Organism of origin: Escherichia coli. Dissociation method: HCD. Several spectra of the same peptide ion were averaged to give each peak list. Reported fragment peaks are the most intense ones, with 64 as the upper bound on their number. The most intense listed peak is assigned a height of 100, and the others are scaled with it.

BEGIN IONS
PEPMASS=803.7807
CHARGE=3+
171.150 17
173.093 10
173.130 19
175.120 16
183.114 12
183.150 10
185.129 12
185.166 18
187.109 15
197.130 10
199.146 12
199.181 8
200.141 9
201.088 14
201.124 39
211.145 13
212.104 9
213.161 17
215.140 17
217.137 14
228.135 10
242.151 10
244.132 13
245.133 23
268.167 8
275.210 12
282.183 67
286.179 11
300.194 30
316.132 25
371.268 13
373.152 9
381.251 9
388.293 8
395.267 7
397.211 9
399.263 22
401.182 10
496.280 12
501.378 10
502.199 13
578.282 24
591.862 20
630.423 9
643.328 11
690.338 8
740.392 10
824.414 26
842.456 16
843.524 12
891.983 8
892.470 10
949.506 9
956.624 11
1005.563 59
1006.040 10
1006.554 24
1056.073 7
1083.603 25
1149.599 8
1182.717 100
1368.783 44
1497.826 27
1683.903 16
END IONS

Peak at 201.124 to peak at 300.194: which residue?
A gap of 99.070 fits valine (V), residue mass 99.068.

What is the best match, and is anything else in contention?
#1 LSVVLDVWEGEPELNVELLKK [very high]

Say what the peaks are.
{"y10": 1182.717, "b3-H2O": 282.183, "y12": 1368.783, "b2": 201.124, "b3": 300.194, "y13": 1497.826, "WE internal": 316.132, "b4": 399.263, "y10^2": 591.862, "a2": 173.130, "VL-CO internal": 185.166, "VV-CO internal": 171.150, "VL internal": 213.161, "y14": 1683.903, "y14^2": 842.456, "SV internal": 187.109, "y3-NH3": 371.268, "WEGE internal": 502.199, "y2": 275.210, "VV internal": 199.146, "b2-H2O": 183.114, "SVV internal": 286.179, "y8": 956.624, "y4": 501.378, "y15^2 M+1": 892.470, "DVW internal": 401.182, "y17^2": 1006.040, "LN internal": 228.135, "y5": 630.423, "y16^2": 949.506, "LN-CO internal": 200.141, "WEG internal": 373.152, "b4-H2O": 381.251, "y3": 388.293, "y15^2": 891.983, "SVV-H2O internal": 268.167}

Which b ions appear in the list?
b2, b3 and b4.